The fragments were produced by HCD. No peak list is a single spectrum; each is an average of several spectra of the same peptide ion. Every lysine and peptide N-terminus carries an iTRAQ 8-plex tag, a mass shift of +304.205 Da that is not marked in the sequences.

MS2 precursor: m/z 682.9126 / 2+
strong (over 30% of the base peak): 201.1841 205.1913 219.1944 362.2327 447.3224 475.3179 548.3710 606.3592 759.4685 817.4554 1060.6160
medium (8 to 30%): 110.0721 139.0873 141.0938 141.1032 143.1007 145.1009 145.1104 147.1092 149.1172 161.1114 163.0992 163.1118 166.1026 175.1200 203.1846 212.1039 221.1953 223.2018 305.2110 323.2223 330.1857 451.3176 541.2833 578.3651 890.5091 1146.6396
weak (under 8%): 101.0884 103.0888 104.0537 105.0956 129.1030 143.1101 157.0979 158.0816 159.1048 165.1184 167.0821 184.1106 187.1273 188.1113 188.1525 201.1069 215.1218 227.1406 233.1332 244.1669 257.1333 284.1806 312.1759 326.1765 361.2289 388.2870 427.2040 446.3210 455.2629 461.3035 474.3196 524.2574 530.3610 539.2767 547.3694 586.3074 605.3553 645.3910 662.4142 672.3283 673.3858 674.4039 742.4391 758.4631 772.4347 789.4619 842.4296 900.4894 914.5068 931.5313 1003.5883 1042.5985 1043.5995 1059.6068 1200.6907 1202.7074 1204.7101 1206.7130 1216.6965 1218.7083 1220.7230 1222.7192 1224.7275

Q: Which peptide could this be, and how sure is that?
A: GLMPNPK [very high]

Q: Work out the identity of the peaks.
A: 104.0537 imm M; 184.1106 int PN-CO; 212.1039 int PN; 305.2110 whole tag; 362.2327 b1; 447.3224 a2; 451.3176 y1; 475.3179 b2; 530.3610 y2-H2O; 548.3710 y2; 578.3651 a3; 606.3592 b3; 645.3910 y3-NH3; 662.4142 y3; 674.4039 precursor-NH3²⁺; 742.4391 y4-NH3; 759.4685 y4; 789.4619 a5; 817.4554 b5; 890.5091 y5; 914.5068 b6; 1003.5883 y6

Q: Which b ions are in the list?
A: b1, b2, b3, b5 and b6.

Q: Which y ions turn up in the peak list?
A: y1, y2, y3, y4, y5 and y6.

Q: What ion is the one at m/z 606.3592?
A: m/z 606.3592: b3, the first 3 residues (GLM), charge 1+.

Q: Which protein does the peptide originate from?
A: Large ribosomal subunit protein uL1 (rplA, P0A7L0), residues 135 to 141.